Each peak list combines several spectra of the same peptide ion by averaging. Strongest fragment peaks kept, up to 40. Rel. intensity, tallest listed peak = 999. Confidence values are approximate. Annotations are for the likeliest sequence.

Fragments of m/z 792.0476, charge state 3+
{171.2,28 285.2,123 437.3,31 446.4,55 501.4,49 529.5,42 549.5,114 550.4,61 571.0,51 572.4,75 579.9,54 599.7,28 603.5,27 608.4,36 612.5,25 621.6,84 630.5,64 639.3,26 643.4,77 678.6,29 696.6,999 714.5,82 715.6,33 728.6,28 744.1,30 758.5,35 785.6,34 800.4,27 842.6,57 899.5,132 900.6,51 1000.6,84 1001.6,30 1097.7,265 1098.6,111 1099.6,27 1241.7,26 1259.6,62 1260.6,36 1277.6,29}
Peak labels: 501.4 -> y5, 572.4 -> y6 +A, 643.4 -> y7 +A, 714.5 -> y8 +A, 785.6 -> y9 +A, 842.6 -> y10 +G, 899.5 -> y11 +G, 1000.6 -> y12 +T, 1097.7 -> y13 +P, 549.5 -> y13^2, 285.2 -> b2 +FH, 800.4 -> b7, 1277.6 -> b12, 639.3 -> b12^2, 696.6 -> y8-H2O, 1259.6 -> b12-H2O, 630.5 -> b12-H2O^2, 715.6 -> y8 isotope, 900.6 -> y11 isotope, 1001.6 -> y12 isotope, 1098.6 -> y13 isotope, 1260.6 -> b12-H2O isotope
Suggested sequence: FHGPHSHSTSTTPTGGAAAAAASPR
How sure: 0.99
Formula: C100H152N34O34
Calculated mass: 2373.1210 Da

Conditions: The sample is from Zea mays. MS2 fragmentation method: HCD. Fragment m/z values are accurate only to about 0.5.